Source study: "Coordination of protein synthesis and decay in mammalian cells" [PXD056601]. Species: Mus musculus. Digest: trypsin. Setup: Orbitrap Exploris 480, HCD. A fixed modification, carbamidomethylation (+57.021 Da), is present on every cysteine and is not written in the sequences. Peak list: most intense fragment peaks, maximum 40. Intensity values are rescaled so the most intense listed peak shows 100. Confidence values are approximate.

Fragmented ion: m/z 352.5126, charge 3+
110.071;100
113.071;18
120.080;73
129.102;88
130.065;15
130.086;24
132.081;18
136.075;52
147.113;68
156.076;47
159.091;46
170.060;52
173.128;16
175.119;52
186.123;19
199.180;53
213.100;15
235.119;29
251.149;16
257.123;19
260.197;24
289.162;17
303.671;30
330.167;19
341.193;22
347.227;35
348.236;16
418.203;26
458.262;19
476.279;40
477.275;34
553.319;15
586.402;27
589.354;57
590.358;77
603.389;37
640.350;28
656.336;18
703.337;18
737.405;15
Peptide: WNVDSIHGK
Certainty: leaning, 70%
Other possibilities: LTSDYDTLK, doubtful, 10%
Measured neutral mass: 1054.516 Da
Assignments under the best match:
- y1, 147.113
- y3, 341.193
- y6, 656.336
- y1-H2O, 129.102
- y1-NH3, 130.086
- y2-H2O, 186.123
- y7-H2O, 737.405
- imm(H), 110.071
- imm(W), 159.091